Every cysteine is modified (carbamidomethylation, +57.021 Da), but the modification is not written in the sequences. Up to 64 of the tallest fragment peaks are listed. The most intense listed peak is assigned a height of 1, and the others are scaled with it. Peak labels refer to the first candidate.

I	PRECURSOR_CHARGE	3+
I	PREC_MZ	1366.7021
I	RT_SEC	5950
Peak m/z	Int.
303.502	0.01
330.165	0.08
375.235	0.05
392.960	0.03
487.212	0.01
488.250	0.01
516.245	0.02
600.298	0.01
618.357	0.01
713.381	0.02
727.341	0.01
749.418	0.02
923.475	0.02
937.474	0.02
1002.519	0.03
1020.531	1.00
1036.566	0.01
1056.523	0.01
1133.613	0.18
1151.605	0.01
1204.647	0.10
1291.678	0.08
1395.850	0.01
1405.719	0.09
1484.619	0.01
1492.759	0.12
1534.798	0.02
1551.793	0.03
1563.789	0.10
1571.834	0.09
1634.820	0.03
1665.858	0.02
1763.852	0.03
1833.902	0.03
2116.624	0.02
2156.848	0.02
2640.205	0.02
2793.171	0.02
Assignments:
y3+ +LSR 375.235
y7+ 749.418
y9+ +SS 923.475
y10+ +P 1020.531
y11+ +L 1133.613
y12+ +A 1204.647
y13+ +S 1291.678
y14+ +N 1405.719
y15+ +S 1492.759
y16+ +A 1563.789
y17+ +A 1634.820
y18+ +E 1763.852
b3+ +TID 330.165
b4+ +W 516.245
b6+ +PN 727.341
b8+ +PL 937.474
b10+ +TL 1151.605
b14+ 1551.793
y10-H2O+ 1002.519
b14-NH3+ 1534.798
a4+ 488.250
Best candidate: TIDWPNPLTLSEAILSEQAAIAEAASNSALPSSSSSILSR
Confidence: very likely, 90%
Mods: none; Formula: C177H289N47O64; Monoisotopic mass: 4097.0804 Da; Explained intensity: 85%; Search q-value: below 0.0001; Protein: Uncharacterized protein (G4M0C1); Observed mass: 4097.084 Da; Stretches of unproven order: T1-D3, P5-N6, P7-L8, T9-L10, S11-I14, L15-A22, S34-I37, L38-R40

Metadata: Sample source (organism): Schistosoma mansoni. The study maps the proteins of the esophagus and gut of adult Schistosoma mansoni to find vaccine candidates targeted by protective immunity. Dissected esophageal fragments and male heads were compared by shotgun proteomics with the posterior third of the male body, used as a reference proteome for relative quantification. Sample details: material: esophageal fragment; time: adult, 45 days after mouse infection. Digest: trypsin.